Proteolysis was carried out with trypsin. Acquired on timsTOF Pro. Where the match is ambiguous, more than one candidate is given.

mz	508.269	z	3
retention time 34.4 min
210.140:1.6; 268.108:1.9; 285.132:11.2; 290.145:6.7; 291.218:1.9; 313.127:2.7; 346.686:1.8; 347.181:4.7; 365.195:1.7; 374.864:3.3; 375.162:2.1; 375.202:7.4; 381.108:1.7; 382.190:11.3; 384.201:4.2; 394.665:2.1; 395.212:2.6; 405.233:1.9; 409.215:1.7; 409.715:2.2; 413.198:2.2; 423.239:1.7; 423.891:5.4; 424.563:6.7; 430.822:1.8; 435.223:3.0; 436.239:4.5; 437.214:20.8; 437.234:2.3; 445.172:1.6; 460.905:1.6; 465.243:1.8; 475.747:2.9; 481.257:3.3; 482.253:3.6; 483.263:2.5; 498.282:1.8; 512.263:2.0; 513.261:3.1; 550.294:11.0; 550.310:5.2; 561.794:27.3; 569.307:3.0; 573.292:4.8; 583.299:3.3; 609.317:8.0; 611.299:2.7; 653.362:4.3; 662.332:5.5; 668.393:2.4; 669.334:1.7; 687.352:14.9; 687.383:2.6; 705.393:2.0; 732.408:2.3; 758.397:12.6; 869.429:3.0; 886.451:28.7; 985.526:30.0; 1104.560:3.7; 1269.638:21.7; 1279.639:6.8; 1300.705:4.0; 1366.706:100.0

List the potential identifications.
GVPFHVQAHIFDR (prob. 0.99)

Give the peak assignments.
  1366.706 y11+
  985.526 y8+
  886.451 y7+
  561.794 y9++
  1269.638 y10+
  437.214 y3+
  687.352 y5+
  758.397 y6+
  285.132 int. FH
  550.294 y4+
  609.317 int. PFHVQ
  290.145 y2+
  384.201 int. FHV
  1104.560 y9-H2O+
  481.257 int. VPFH
  869.429 y7-NH3+
  435.223 y7-NH3++
  409.715 b8-H2O++
  512.263 int. FHVQ
  365.195 int. HVQ
  669.334 y5-H2O+

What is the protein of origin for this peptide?
Sensor protein DivL (divL, Q9RQQ9), residues 699 to 711.

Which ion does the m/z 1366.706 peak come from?
That's y11+ at m/z 1366.706, in other words the last 11 residues (PFHVQAHIFDR), charge 1+.

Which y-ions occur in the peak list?
y2, y3, y4, y5, y6, y7, y8, y9, y10 and y11.

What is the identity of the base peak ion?
Peak at m/z 1366.706, assigned y11+: the last 11 residues (PFHVQAHIFDR), charge 1+.